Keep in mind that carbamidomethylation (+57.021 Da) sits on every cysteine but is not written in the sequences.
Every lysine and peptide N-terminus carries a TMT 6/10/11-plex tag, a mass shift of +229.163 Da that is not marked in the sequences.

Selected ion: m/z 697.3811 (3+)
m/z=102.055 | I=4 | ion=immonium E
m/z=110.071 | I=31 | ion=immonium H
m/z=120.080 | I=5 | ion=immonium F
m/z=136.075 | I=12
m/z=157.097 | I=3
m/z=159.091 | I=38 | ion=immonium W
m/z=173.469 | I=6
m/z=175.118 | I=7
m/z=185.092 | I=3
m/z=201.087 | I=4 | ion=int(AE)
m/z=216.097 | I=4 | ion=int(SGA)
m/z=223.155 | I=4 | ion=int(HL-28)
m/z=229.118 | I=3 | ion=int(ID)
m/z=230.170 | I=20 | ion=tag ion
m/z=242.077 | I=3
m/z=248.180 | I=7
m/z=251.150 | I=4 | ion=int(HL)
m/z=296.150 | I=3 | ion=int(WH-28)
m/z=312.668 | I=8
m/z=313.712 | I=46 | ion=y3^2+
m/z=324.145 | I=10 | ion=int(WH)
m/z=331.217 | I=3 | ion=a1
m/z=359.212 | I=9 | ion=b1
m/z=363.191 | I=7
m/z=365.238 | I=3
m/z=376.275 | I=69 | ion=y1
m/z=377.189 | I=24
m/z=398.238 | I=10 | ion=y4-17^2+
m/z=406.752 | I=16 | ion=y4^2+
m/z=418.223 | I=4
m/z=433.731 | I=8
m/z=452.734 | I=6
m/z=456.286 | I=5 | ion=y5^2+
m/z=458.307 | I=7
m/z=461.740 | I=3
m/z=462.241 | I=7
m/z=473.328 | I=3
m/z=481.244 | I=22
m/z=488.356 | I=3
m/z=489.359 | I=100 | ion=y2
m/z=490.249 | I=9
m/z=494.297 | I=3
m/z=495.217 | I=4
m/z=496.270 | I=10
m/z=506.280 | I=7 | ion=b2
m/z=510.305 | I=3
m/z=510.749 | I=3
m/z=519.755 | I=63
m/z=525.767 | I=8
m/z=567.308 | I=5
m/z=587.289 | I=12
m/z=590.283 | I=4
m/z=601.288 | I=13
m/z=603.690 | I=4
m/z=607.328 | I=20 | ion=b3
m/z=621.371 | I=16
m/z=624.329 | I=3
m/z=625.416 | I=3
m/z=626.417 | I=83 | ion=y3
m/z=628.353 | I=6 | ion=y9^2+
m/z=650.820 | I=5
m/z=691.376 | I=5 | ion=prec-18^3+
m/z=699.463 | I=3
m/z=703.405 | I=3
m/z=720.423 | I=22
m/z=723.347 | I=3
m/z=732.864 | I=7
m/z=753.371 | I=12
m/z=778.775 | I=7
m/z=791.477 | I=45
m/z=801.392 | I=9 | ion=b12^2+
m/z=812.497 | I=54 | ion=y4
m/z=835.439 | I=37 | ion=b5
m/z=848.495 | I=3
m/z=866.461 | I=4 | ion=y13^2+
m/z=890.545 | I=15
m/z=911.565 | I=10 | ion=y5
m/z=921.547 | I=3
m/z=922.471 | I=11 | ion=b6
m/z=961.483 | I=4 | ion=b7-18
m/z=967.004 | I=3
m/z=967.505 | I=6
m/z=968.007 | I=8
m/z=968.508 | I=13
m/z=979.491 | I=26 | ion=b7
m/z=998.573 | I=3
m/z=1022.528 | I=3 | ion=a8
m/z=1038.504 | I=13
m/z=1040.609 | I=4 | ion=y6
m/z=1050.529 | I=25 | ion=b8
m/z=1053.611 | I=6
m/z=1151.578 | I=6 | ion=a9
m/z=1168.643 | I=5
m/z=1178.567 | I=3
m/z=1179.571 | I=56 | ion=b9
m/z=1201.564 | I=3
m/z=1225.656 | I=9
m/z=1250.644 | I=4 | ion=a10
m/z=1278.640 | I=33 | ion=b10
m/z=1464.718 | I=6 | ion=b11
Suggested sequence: EFTIDSGAEVWHLK
Confidence: 99%
Mods: only the fixed ones
Species: Chaetomium thermophilum
Precursor neutral mass: 2089.121 Da

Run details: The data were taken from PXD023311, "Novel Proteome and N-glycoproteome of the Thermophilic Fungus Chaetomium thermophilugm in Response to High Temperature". The sample was obtained from Thermochaetoides thermophila. Experimental condition: strain: CGMCC 3.17990; material: mycelium; medium: CCM medium; time: 3 days growth; temperature: 30, 50 and 55 °C mixed in one TMT set; fraction: 1. Cleaved with trypsin. Acquisition: HCD on Q Exactive Plus.